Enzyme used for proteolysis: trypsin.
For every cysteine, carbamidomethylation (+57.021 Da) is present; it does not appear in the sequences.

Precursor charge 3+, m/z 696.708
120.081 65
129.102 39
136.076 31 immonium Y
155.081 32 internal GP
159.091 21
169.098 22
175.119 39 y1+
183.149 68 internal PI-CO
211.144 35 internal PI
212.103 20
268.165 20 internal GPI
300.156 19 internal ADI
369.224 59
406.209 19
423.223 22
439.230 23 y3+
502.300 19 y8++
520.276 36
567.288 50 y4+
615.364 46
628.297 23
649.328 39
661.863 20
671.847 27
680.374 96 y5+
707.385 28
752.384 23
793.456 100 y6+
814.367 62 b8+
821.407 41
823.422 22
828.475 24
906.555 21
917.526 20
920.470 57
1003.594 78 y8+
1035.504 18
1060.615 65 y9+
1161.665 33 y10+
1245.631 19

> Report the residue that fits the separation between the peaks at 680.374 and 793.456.
Gap: 113.082 | Match: leucine or isoleucine (L/I) | Residue mass: 113.084

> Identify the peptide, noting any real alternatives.
DGKNNVADITGPIILQTYR
Assignment confidence: confident, 99%

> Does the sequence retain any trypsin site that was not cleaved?
1, after K3.

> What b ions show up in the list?
b8.

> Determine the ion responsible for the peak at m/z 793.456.
m/z 793.456 is labelled y6+, which refers to the last 6 residues (ILQTYR), charge 1+.